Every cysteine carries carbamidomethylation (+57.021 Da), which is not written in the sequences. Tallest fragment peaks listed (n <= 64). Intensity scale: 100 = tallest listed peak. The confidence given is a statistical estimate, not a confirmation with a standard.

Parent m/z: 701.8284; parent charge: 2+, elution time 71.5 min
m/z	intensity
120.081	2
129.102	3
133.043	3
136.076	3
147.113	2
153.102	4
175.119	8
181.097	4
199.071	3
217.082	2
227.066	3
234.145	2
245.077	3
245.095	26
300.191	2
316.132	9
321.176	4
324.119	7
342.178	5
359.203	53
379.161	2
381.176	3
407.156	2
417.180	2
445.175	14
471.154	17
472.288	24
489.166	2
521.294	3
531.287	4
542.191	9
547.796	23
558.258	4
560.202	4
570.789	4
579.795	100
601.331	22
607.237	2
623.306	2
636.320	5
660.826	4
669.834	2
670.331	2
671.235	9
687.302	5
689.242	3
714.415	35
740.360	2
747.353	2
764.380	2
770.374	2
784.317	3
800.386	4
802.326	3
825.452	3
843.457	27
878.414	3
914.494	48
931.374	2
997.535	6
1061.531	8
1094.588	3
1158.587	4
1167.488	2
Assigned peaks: 175.119 -> y1, 217.082 -> a2, 227.066 -> b2-H2O, 245.077 -> b2, 245.095 -> int. PM(ox), 316.132 -> int. PM(ox)A, 324.119 -> b3-H2O, 342.178 -> y3-NH3, 359.203 -> y3, 445.175 -> int. PM(ox)AE, 471.154 -> b4-H2O, 472.288 -> y4, 489.166 -> b4, 542.191 -> b5-H2O, 547.796 -> y10-CH4SO²⁺, 558.258 -> int. PM(ox)AEL, 560.202 -> b5, 570.789 -> y10-H2O²⁺, 579.795 -> y10²⁺, 601.331 -> y5, 669.834 -> precursor-CH4SO²⁺, 670.331 -> precursor-CH4SO²⁺ iso1, 671.235 -> b6-H2O, 687.302 -> int. PM(ox)AELE, 689.242 -> b6, 714.415 -> y6, 784.317 -> b7-H2O, 802.326 -> b7, 825.452 -> y7-H2O, 843.457 -> y7, 914.494 -> y8, 931.374 -> b8, 997.535 -> y9-CH4SO, 1061.531 -> y9, 1094.588 -> y10-CH4SO, 1158.587 -> y10
Ranked matches:
1. EDPM(ox)AELEIPSR, 0.99
Modified residues: oxidation on M4
Chemical formula: C58H95N15O23S
Calculated monoisotopic mass: 1401.6446 Da
Error: -1.7 ppm
Bond coverage: 9 of 11
Protein match: Cartilage intermediate layer protein 1 (CILP, O75339)
Location: 595-606
Species: Homo sapiens
Neutral mass: 1401.642 Da
Cleavage: one end was not made by the enzyme

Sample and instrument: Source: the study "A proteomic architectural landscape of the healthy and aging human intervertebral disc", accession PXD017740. Sampled organism(s): Homo sapiens. Spatial proteomics of human lumbar intervertebral discs from a young and an aged cadaver, sampling 11 locations (outer and inner annulus fibrosus, nucleus pulposus and transition zone) across three disc levels to build a reference proteome and describe age-related changes. The sample: material: intervertebral disc; extract: 4M guanidine hydrochloride extract, tryptic peptides; fraction: high pH reversed-phase fraction 2. Proteins were cut into peptides with trypsin. The spectra come from Orbitrap Fusion Lumos, and fragmentation was by HCD.